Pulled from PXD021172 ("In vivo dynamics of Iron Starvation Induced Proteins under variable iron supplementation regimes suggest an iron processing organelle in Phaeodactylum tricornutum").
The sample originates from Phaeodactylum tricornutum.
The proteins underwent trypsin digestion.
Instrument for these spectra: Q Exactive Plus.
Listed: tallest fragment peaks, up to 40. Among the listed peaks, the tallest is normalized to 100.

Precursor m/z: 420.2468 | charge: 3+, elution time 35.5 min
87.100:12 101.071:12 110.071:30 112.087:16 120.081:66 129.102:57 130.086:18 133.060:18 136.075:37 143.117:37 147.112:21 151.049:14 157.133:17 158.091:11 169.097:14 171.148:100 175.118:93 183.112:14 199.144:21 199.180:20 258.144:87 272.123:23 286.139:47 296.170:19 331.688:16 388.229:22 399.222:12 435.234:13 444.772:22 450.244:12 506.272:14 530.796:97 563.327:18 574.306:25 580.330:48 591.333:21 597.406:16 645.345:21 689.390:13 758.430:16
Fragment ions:
175.118: y1
591.333: y4
296.170: y4++
331.688: y5++
388.229: y6++
444.772: y7++
530.796: y8++
580.330: y9++
199.144: b2
158.091: y1-NH3
574.306: y4-NH3
645.345: y5-NH3
758.430: y6-NH3
171.148: a2
169.097: int. AP
258.144: int. D[+57.0215]L-CO
272.123: int. VD[+57.0215]
286.139: int. D[+57.0215]L
399.222: int. D[+57.0215]LL
112.087: imm R-NH3
136.075: imm Y
First choice: VVD[+57.0215]LLAPYRR
Confidence: 0.90
Calculated monoisotopic mass: 1257.7194 Da
Error: -0.6 ppm
Explained intensity: 65%
Bonds covered: 7 of 9
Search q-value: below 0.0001
Protein match: ATP synthase subunit beta, chloroplastic (atpB, A0T0D2)
Protein's organism: Phaeodactylum tricornutum
Neutral mass: 1257.719 Da
Order not shown by the fragments: P7-R9